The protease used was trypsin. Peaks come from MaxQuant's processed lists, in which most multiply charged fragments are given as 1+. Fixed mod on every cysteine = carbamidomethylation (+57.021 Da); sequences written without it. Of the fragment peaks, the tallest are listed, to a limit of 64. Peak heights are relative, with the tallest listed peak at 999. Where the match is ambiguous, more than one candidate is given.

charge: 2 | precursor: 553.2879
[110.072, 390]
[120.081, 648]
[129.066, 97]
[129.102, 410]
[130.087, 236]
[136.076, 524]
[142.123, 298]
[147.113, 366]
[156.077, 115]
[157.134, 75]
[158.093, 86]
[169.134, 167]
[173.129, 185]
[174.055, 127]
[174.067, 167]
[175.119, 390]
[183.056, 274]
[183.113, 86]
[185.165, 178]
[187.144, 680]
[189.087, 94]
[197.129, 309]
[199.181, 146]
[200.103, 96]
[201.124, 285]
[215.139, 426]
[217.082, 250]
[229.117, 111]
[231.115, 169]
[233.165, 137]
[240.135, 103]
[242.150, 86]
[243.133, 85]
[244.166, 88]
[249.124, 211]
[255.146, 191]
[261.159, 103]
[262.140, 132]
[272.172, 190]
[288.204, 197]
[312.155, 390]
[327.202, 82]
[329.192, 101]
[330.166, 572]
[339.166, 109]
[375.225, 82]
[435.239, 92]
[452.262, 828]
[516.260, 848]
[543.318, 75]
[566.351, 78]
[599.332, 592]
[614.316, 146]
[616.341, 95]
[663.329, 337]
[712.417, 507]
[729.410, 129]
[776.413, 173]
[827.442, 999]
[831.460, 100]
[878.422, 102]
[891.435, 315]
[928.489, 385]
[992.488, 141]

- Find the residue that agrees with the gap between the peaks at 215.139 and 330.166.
  Spacing 115.027 -> aspartate (D), residue mass 115.027.

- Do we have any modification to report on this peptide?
  Yes. Modification list: oxidation on M7.

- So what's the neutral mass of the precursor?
  A neutral mass of 1104.561 Da follows from (m/z − 1.00728) × 2.

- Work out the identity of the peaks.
  175.119 (y1 +R); 272.172 (y2 +P); 516.260 (y4 +PM[Oxidation]); 663.329 (y5 +F); 776.413 (y6 +L); 891.435 (y7 +D); 992.488 (y8 +T); 215.139 (b2 +IT); 330.166 (b3 +D); 158.093 (y1-NH3); 255.146 (y2-NH3); 452.262 (y4-CH4SO); 599.332 (y5-CH4SO); 712.417 (y6-CH4SO); 827.442 (y7-CH4SO); 928.489 (y8-CH4SO); 197.129 (b2-H2O); 312.155 (b3-H2O); 187.144 (a2); 120.081 (imm(F))

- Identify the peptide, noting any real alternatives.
    ITDLFPM[Oxidation]PR (very strong, 99%)

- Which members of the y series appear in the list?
  y1, y2, y4, y5, y6, y7 and y8.

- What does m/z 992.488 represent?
  m/z 992.488 corresponds to y8, i.e. the last 8 residues (TDLFPMPR), charge 1+.

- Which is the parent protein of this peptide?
  ATP-dependent RNA helicase DHX30-like (LOC118279161, A0A9R0DI15, Spodoptera frugiperda), residues 92 to 100 (shared; other genes: 1).

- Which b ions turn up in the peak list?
  b2 and b3.